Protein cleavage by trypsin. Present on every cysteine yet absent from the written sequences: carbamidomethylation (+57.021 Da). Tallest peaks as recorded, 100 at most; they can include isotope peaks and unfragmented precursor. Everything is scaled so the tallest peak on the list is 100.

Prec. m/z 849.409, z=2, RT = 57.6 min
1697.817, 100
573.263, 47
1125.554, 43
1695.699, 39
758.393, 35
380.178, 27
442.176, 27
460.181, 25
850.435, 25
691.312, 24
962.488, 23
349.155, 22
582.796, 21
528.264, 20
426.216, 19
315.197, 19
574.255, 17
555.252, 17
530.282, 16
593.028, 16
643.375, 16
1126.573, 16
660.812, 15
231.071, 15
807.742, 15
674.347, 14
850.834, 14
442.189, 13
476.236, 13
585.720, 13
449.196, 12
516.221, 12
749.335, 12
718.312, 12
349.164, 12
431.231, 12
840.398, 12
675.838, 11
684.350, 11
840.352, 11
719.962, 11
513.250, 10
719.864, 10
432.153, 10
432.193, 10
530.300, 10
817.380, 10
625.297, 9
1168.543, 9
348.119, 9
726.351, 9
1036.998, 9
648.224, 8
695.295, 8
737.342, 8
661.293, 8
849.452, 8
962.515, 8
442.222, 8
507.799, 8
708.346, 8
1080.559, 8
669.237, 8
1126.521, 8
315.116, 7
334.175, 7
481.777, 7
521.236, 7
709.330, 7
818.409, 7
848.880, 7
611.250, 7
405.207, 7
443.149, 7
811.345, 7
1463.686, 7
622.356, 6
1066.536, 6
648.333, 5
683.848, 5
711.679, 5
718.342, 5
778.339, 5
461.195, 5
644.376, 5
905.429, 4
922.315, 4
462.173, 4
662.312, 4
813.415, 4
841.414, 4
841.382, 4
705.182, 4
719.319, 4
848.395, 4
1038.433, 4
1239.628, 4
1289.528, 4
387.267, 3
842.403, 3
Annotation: 315.20 -> y3 +PAK, 530.30 -> y5 +SQ, 643.38 -> y6 +I, 758.39 -> y7 +D, 962.49 -> y9 +GF, 1125.55 -> y10 +Y, 683.85 -> y12(2+) +QI, 460.18 -> b4, 573.26 -> b5 +I, 1168.54 -> b10, 442.18 -> b4-H2O, 443.15 -> b4-NH3, 555.25 -> b5-H2O, 718.31 -> b6-H2O, 1038.43 -> b9-NH3, 840.40 -> prec-H2O(2+), 1697.82 -> prec, 334.18 -> int. IYG, 405.21 -> int. QIY, 644.38 -> y6 M+1, 719.32 -> b6-H2O M+1
Sequences that fit:
1. EMAQIYGFDISQPAK	99%
Modified residues: none
Calculated monoisotopic mass: 1696.8131 Da
Intensity explained: 35%
Bond coverage: 8 of 14
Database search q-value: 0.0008
Neutral mass: 1696.803 Da
Residues the ladder does not order: E1-A3, G7-F8, S11-Q12, P13-K15